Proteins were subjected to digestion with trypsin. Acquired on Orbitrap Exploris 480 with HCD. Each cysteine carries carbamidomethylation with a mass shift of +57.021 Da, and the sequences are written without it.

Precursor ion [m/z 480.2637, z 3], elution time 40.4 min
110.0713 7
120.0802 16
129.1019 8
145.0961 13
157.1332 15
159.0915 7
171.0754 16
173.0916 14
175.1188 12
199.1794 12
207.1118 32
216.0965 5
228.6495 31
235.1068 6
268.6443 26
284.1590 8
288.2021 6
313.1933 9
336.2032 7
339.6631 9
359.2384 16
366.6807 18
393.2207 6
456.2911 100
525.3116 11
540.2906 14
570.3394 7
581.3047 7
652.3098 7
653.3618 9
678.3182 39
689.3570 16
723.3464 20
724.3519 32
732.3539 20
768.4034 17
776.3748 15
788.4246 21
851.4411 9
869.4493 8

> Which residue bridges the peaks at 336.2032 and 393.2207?
Gap of 57.0175 observed, consistent with residue mass 57.0215 for glycine (G).

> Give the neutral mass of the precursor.
The neutral mass is 1437.769 Da, from (m/z − 1.00728) × 3.

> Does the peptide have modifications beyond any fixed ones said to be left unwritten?
Modifications to report: none.

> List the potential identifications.
VVHGFLDTNPAIR [very strong, 99%]

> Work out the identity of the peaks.
110.0713	H immonium
120.0802	F immonium
175.1188	y1
216.0965	int(TN)
228.6495	y4 2+
288.2021	y2
336.2032	b3
359.2384	y3
393.2207	b4
456.2911	y4
540.2906	b5
570.3394	y5
768.4034	b7
851.4411	b8-H2O
869.4493	b8